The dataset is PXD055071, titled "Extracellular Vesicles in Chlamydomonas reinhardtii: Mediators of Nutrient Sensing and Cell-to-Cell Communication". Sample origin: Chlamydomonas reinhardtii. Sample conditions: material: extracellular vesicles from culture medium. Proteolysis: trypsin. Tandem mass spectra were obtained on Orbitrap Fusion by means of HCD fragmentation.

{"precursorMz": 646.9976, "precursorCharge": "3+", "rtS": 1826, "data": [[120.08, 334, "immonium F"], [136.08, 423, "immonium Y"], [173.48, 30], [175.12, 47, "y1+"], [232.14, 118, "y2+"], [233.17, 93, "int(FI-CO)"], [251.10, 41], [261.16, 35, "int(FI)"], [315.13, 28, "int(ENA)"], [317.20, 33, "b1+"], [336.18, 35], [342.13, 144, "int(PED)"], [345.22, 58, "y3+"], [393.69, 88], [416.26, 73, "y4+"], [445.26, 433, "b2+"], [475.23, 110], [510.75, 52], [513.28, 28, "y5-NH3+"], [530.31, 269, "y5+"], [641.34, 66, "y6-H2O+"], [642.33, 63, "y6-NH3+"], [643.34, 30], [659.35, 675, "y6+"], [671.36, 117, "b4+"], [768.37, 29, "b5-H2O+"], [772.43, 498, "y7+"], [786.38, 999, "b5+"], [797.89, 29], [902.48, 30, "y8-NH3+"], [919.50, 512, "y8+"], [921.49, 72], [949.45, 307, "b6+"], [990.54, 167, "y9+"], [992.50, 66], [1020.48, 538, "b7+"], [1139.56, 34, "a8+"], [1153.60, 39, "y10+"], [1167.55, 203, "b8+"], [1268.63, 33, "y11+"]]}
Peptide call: [TMT6plex]-SQPEDYAFIENALGR, 0.99
Modifications: a TMT 6/10/11-plex tag on the N-terminus